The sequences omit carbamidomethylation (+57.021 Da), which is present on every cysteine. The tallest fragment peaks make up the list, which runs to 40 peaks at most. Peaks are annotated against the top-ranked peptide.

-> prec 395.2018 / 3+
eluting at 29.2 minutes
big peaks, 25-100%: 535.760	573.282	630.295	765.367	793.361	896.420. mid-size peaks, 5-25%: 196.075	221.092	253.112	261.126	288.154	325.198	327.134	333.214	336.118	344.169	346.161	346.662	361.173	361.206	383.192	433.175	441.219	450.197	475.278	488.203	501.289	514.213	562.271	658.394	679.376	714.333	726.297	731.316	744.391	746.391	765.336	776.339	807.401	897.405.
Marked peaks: 441.219: y_3; 535.760: y_9++; 261.126: y_2-NH3; 346.662: y_6-H2O++
Top hit: LGFRPDGYMK
Reliability: 60%
Observed mass: 1182.584 Da

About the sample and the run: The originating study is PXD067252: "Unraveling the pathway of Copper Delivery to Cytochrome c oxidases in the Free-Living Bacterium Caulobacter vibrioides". Species: Caulobacter vibrioides NA1000. Sample details: strain: NA1000; material: whole cells. Proteolysis: trypsin. The instrument in this experiment was timsTOF Pro.